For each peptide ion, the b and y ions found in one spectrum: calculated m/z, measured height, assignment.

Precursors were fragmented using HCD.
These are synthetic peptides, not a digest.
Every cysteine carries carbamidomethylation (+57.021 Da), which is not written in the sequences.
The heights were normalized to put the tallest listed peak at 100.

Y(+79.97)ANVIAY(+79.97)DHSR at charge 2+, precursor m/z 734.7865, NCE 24
175.119;12 "y1"
262.151;4 "y2"
315.074;12 "b2"
399.210;11 "y3"
429.117;19 "b3"
471.197;2 "y7(2+)"
514.237;8 "y4"
520.732;2 "y8(2+)"
528.185;75 "b4"
577.753;22 "y9(2+)"
613.272;10 "y10(2+)"
641.269;25 "b5"
712.307;9 "b6"
757.266;30 "y5"
828.304;99 "y6"
941.388;100 "y7"
1040.456;15 "y8"

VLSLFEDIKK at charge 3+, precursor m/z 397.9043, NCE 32
147.113;14 "y1"
194.650;5 "y3(2+)"
213.160;18 "b2"
275.208;43 "y2"
300.192;4 "b3"
388.292;25 "y3"
390.219;14 "y6(2+)"
446.761;7 "y7(2+)"
490.277;5 "y8(2+)"
503.319;25 "y4"
632.361;41 "y5"
779.430;100 "y6"
892.514;12 "y7"
979.546;14 "y8"

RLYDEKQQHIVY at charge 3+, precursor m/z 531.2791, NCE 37
182.081;17 "y1"
270.192;3 "b2"
281.150;9 "y2"
433.256;5 "b3"
467.243;3 "b7(2+)"
531.272;11 "b8(2+)"
548.283;48 "b4"
599.802;100 "b9(2+)"
656.344;10 "b10(2+)"
677.325;10 "b5"
805.420;3 "b6"
933.479;2 "b7"
1061.537;2 "b8"

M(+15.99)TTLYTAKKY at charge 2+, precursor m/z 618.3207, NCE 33
182.081;13 "y1"
249.090;100 "b2"
310.176;65 "y2"
350.138;19 "b3"
387.213;3 "y6(2+)"
438.271;31 "y3"
443.755;5 "y7(2+)"
463.222;9 "b4"
494.279;6 "y8(2+)"
509.308;21 "y4"
527.784;5 "b9(2+)"
544.803;3 "y9(2+)"
610.356;42 "y5"
626.285;2 "b5"
773.419;60 "y6"
886.503;33 "y7"
987.551;48 "y8"
1054.560;2 "b9"
1088.599;13 "y9"

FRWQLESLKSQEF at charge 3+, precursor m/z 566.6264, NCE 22
166.086;100 "y1"
295.129;16 "y2"
304.177;3 "b2"
309.661;10 "b4(2+)"
366.203;14 "b5(2+)"
419.719;6 "y7(2+)"
430.724;22 "b6(2+)"
474.240;7 "b7(2+)"
484.240;5 "y8(2+)"
618.315;22 "b4"
638.314;12 "y5"
702.375;24 "b11(2+)"
731.399;19 "b5"
751.398;6 "y6"
766.896;98 "b12(2+)"
838.430;43 "y7"
860.441;9 "b6"
947.473;4 "b7"
967.473;27 "y8"
1060.557;7 "b8"